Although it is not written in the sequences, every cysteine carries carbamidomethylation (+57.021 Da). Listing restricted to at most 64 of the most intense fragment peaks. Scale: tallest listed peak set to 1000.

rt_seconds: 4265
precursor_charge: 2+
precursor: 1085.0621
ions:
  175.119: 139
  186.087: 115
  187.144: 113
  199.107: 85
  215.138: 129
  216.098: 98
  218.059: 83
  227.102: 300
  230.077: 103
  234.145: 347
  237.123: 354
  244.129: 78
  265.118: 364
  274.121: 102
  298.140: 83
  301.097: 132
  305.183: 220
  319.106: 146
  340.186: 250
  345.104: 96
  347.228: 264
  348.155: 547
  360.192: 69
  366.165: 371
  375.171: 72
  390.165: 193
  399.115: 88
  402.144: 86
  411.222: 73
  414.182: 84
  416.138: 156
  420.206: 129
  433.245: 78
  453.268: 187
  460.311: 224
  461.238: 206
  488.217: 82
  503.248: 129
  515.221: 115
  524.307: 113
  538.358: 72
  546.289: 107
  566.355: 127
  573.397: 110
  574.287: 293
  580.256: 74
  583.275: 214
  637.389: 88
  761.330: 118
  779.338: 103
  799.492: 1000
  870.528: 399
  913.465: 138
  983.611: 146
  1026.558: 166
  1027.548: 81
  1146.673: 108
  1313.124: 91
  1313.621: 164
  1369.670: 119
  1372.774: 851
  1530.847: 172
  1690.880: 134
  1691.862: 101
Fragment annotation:
mz,ion
187.14,internal TL-CO
199.11,internal TP
215.14,internal TL
218.06,internal CG
227.10,internal PE
234.15,y2
237.12,a2
265.12,b2
274.12,internal LC
298.14,internal APE
301.10,internal CGT-H2O
319.11,internal CGT
340.19,internal PEI
347.23,y3
348.16,b3-H2O
366.17,b3
375.17,internal TLC
390.17,internal PEY
411.22,internal LAPE
453.27,internal PEII
460.31,y4
461.24,b4-H2O
503.25,internal PEYL
566.36,internal PEIIL
573.40,y5
574.29,internal PEYLA
779.34,b7-H2O
799.49,y7
870.53,y8
983.61,y9
1146.67,y10
1372.77,y12
1530.85,y14
1690.88,y15
Possible sequences: {"TYTLCGTPEYLAPEIILSK": "99%"}
Modifications: only the fixed ones
Formula: C99H157N21O31S
Error: +1.0 ppm
Bond coverage: 13 of 18
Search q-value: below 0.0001
Protein match: Uncharacterized protein (PTTT1_LOCUS3872, A0A8J9X0I1)
Neutral mass: 2168.110 Da
Residues the ladder does not order: T1-Y2, G6-T7, P8-E9, P13-E14, S18-K19
Apparently also in the isolation window: ANDDVLSQSEVYDFTRPVFGNDVVYDASK, charge 3, m/z 1084.18; its peaks: b2 186.09, y3 305.18, b4 416.14, y4 420.21, y5 583.28

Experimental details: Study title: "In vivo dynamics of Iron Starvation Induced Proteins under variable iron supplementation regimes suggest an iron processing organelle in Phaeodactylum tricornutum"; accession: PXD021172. The sample was prepared from Phaeodactylum tricornutum. The sample: material: cells. Proteolysis was carried out with trypsin. Instrument: Q Exactive Plus.